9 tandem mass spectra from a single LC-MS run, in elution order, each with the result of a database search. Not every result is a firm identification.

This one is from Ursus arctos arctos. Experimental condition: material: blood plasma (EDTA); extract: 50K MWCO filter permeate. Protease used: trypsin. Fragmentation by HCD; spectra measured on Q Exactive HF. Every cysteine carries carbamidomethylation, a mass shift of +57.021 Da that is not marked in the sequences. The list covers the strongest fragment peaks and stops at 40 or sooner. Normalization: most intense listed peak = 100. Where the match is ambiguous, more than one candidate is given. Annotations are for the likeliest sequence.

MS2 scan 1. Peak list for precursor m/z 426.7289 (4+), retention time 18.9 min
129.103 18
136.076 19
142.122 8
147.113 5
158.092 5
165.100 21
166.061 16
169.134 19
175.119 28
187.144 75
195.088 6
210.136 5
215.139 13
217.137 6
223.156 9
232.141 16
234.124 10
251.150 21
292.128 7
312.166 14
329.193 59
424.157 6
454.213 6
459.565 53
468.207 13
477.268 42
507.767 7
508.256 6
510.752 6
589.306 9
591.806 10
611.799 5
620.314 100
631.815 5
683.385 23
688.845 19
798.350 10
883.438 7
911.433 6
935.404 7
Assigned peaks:
  158.092 y1-NH3
  165.100 y3(2+)
  175.119 y1
  187.144 a2
  195.088 internal-HG
  215.139 b2
  223.156 internal-IH-CO
  232.141 y2
  251.150 internal-IH
  312.166 y3-NH3
  329.193 y3
  424.157 internal-HGDN
  459.565 y13(3+)
  477.268 y9(2+)
  591.806 y11(2+)
  611.799 y12-NH3(2+)
  620.314 y12(2+)
  631.815 b12(2+)
  683.385 y7
  688.845 y13(2+)
Putative IDs:
#1 TIIHGDNNRPSGIPGR [75%]
#2 something unlisted [25%]
Neutral mass: 1702.886 Da

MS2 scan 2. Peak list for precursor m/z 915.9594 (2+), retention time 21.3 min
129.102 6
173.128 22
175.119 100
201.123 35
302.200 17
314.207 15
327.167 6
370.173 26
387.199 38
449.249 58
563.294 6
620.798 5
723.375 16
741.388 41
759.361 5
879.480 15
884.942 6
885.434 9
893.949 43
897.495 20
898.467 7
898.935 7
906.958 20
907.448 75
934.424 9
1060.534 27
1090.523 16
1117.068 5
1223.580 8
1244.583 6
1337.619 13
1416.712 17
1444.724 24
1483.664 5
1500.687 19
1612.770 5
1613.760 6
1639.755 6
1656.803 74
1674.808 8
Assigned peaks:
  173.128 a2
  175.119 y1
  201.123 b2
  314.207 b3
  370.173 y3-NH3
  387.199 y3
  449.249 y8(2+)
  620.798 y11(2+)
  723.375 y7-H2O
  741.388 y7
  759.361 y13(2+)
  879.480 y8-H2O
  897.495 y8
  906.958 precursor-H2O(2+)
  907.448 precursor-NH3(2+)
  934.424 b8
  1090.523 b9
  1223.580 y11-NH3
  1337.619 y12-NH3
  1444.724 b13
  1500.687 y13-NH3
  1612.770 y14-H2O
  1613.760 y14-NH3
  1639.755 b15-NH3
  1656.803 b15
Putative IDs:
#1 TVIYNNNN[+0.9840]RPSGIPDR [90%]
Mods: deamidation on N8
Elemental formula: C77H123N25O27
Neutral mass: 1829.904 Da

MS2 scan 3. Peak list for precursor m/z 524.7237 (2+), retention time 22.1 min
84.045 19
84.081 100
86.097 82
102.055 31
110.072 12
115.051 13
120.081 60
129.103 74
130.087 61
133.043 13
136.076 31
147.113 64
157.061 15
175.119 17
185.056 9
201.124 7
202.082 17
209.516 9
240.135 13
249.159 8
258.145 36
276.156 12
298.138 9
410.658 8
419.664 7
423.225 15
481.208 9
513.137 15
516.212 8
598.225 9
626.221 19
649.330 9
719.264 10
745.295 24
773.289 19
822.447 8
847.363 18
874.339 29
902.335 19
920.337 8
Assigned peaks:
  84.045 Imm-E-H2O
  84.081 Imm-K-NH3
  86.097 Imm-L/I
  102.055 Imm-E
  120.081 Imm-F
  129.103 y1-H2O
  130.087 y1-NH3
  133.043 Imm-C(cam)
  147.113 y1
  185.056 b2-NH3
  202.082 b2
  258.145 y2-H2O
  276.156 y2
  423.225 y3
  481.208 y7(2+)
  513.137 b4
  516.212 precursor-NH3(2+)
  598.225 a5
  626.221 b5
  745.295 a6
  773.289 b6
  847.363 y6
  874.339 a7
  902.335 b7
Putative IDs:
#1 SNCELFEK + a sodium ion in place of a proton (+21.982 Da) (site open) [90%]
Neutral mass: 1047.433 Da

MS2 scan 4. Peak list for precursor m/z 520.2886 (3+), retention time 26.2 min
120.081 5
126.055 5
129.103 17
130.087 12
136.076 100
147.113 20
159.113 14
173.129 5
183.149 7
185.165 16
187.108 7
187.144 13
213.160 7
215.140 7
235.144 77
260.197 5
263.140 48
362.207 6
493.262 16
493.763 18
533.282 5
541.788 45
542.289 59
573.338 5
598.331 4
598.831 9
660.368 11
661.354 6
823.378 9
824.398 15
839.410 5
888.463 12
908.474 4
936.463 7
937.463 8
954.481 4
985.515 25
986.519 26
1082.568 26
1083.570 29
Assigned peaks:
  129.103 y1-H2O
  130.087 y1-NH3
  147.113 y1
  159.113 a2
  187.108 b2
  573.338 y6
  660.368 y7
  986.519 b10
Putative IDs:
#1 SVLTQPSSVSGALGQK [70%]
#2 something unlisted [30%]
Neutral mass: 1557.844 Da

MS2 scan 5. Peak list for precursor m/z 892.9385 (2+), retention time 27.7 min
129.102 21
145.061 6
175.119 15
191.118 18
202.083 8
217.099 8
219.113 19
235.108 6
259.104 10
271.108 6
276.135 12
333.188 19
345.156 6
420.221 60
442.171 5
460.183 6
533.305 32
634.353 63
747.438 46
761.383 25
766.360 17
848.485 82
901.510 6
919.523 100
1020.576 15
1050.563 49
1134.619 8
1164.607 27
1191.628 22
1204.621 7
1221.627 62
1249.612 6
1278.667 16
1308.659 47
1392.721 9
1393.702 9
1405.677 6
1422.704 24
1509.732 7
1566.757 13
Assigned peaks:
  145.061 internal-GS
  175.119 y1
  191.118 a2
  202.083 internal-SN
  219.113 b2
  259.104 internal-GSN
  276.135 b3
  333.188 y3
  345.156 b4-H2O
  420.221 y4
  460.183 b5-NH3
  533.305 y5
  634.353 y6
  747.438 y7
  848.485 y8
  901.510 y9-H2O
  919.523 y9
  1020.576 y10
  1134.619 y11
  1204.621 y12-NH3
  1509.732 b16
Putative IDs:
#1 FAGSNSSNTATLTISGTR [75%]
#2 something unlisted [25%]
Neutral mass: 1783.862 Da

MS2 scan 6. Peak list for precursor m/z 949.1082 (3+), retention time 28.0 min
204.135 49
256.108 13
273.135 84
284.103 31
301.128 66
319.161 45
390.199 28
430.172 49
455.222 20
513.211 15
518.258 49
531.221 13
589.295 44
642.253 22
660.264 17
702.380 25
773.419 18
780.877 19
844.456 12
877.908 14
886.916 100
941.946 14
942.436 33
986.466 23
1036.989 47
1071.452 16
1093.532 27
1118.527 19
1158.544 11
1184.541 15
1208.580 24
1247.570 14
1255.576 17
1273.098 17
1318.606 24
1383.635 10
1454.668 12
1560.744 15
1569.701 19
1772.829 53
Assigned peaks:
  204.135 y2
  273.135 a2
  284.103 b2-NH3
  301.128 b2
  319.161 y3
  390.199 y4
  430.172 b3
  455.222 internal-PDGGK
  513.211 b4-H2O
  518.258 y6
  531.221 b4
  589.295 y7
  642.253 b5-H2O
  660.264 b5
  702.380 y8
  773.419 y9
  780.877 y17(2+)
  844.456 y10
  877.908 y19-H2O(2+)
  886.916 y19(2+)
  941.946 y20-H2O(2+)
  942.436 y20-NH3(2+)
  986.466 y21(2+)
  1036.989 y22(2+)
  1093.532 y23(2+)
  1118.527 y12
  1184.541 b23-NH3(2+)
  1208.580 y25(2+)
  1247.570 y13
  1255.576 b25-NH3(2+)
  1273.098 y26(2+)
  1318.606 y14
  1560.744 y17
  1772.829 y19
Putative IDs:
#1 NWETEITAQPDGGKAENCAALAGAAN[+0.9840]GK [99%]
Mods: deamidation on N26
Elemental formula: C118H185N35O45S
Neutral mass: 2844.303 Da

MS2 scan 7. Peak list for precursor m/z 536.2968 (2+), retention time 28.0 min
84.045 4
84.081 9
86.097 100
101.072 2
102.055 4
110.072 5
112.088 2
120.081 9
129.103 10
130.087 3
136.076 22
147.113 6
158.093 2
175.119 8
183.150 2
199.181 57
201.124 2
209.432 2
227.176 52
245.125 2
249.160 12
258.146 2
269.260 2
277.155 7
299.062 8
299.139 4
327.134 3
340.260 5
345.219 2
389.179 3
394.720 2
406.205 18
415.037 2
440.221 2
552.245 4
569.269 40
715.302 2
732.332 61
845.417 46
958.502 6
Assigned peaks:
  86.097 Imm-L/I
  112.088 Imm-R-NH3
  136.076 Imm-Y
  158.093 y1-NH3
  175.119 y1
  199.181 a2
  227.176 b2
  245.125 y2-NH3
  249.160 internal-IY-CO
  277.155 internal-IY
  299.139 internal-YY-CO
  327.134 internal-YY
  340.260 b3
  389.179 y4-NH3
  406.205 y4
  440.221 internal-IYY
  552.245 y5-NH3
  569.269 y5
  715.302 y6-NH3
  732.332 y6
  845.417 y7
  958.502 y8
Putative IDs:
#1 LLIYYGSSR [75%]
#2 something unlisted [25%]
Neutral mass: 1070.579 Da

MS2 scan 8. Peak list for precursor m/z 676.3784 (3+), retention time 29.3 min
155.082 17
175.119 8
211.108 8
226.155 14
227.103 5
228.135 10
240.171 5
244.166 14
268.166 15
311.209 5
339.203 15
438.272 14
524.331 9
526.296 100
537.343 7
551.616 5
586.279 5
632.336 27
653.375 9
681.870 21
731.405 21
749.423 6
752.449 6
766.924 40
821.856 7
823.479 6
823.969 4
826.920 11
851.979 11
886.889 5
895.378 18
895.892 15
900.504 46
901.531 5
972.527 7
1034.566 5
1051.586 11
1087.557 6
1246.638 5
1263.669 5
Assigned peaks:
  155.082 internal-PG
  175.119 y1
  211.108 b2-NH3
  228.135 b2
  268.166 internal-PGI
  339.203 internal-PGIA
  438.272 internal-PGIAV
  526.296 y9(2+)
  537.343 internal-PGIAVV
  586.279 y5
  632.336 y11(2+)
  681.870 y12(2+)
  731.405 y13(2+)
  766.924 y14(2+)
  851.979 y16(2+)
  900.504 y17(2+)
  1034.566 y9-NH3
  1051.586 y9
  1246.638 y11-NH3
  1263.669 y11
Putative IDs:
#1 VQPGIAVVPDPVLRPCPGR [99%]
Mods: only the fixed ones
Elemental formula: C90H151N27O24S
Neutral mass: 2026.113 Da

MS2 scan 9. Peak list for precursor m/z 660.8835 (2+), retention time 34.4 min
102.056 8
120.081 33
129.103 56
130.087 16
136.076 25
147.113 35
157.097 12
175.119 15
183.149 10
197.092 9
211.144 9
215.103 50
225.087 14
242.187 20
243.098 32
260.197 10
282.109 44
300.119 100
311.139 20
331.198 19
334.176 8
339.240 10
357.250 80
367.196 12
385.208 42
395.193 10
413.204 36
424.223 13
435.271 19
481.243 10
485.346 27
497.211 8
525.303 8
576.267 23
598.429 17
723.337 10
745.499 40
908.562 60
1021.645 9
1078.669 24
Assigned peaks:
  102.056 Imm-E
  120.081 Imm-F
  129.103 y1-H2O
  130.087 y1-NH3
  136.076 Imm-Y
  147.113 y1
  183.149 internal-PL-CO
  211.144 internal-PL
  215.103 a2
  225.087 b2-H2O
  242.187 y2-H2O
  243.098 b2
  260.197 y2
  282.109 b3-H2O
  300.119 b3
  311.139 internal-YF
  334.176 internal-GLY
  339.240 y3-H2O
  357.250 y3
  385.208 a4
  395.193 b4-H2O
  413.204 b4
  424.223 internal-LYF
  481.243 internal-GLYF
  485.346 y4
  576.267 b5
  598.429 y5
  723.337 b6
  745.499 y6
  908.562 y7
  1021.645 y8
  1078.669 y9
Putative IDs:
#1 [+26.0157]-ESGLYFLKPLK [90%]
Mods: an acetaldehyde adduct on the N-terminus
Neutral mass: 1319.752 Da